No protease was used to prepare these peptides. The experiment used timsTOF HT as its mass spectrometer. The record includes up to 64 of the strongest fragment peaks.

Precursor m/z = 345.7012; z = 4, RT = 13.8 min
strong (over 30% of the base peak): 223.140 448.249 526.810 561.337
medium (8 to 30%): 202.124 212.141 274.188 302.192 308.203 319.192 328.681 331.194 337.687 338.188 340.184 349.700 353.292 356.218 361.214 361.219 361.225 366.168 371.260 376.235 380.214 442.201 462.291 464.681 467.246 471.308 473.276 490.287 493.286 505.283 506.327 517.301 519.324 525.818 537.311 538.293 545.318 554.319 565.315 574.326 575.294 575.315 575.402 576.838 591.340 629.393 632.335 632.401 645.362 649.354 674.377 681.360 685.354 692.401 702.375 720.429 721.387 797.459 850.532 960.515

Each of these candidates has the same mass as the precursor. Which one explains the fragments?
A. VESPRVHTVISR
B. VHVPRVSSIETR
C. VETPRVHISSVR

C, i.e. VETPRVHISSVR. b and y ions with a match: 0 for A, 0 for B and 7 for C.

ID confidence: 99%
Ions assigned:
| m/z | ion |
|---|---|
| 274.19 | y2 +VR |
| 361.22 | y3 +S |
| 448.25 | y4 +S |
| 561.34 | y5 +I |
| 349.70 | y6^2 +H |
| 797.46 | y7 +V |
| 525.82 | y9^2 +PR |
| 681.36 | y6-NH3 |
| 517.30 | y9-NH3^2 |
| 632.34 | y11-NH3^2 |
| 565.32 | b5-H2O |
| 490.29 | internal PRVH |